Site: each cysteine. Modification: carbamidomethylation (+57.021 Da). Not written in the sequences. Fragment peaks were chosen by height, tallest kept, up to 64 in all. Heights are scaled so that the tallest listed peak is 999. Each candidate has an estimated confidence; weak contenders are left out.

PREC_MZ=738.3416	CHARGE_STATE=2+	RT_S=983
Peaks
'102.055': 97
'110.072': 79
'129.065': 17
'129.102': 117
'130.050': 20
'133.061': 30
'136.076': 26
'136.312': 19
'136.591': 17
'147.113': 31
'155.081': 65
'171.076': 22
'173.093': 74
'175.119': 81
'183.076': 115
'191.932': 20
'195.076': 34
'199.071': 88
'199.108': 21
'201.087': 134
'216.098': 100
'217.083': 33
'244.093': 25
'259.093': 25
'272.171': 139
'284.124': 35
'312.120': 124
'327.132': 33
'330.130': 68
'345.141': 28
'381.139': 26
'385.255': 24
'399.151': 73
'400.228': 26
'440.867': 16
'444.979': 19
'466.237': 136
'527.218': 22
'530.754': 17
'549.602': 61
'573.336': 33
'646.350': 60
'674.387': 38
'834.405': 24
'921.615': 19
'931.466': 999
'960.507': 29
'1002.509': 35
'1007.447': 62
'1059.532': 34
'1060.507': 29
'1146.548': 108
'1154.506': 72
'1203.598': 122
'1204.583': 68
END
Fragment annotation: y1 175.12; y2 272.17; y3 385.26; y5 573.34; y6 674.39; y7 834.41; y8 931.47; y8++ 466.24; y9 1059.53; y10 1146.55; b2 201.09; b3 330.13; b2-H2O 183.08; b3-H2O 312.12; b4-H2O 399.15; b5-H2O 527.22; a1 102.06; a2 173.09; int. ES-H2O 199.07; int. SQ 216.10; int. ES 217.08; int. ESQ-H2O 327.13; int. ESQ 345.14
Leading candidate: EAESQPCTSTLPR 99%
Mods: only the fixed ones
Calculated mass: 1474.6722 Da
Precursor error: -2.4 ppm
Intensity explained: 67%
Precursor neutral mass: 1474.669 Da
Order not fixed by the main ion series: E1-A2, S9-T10

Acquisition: In terms of species, the sample is from Homo sapiens. Tandem mass spectra were obtained by HCD.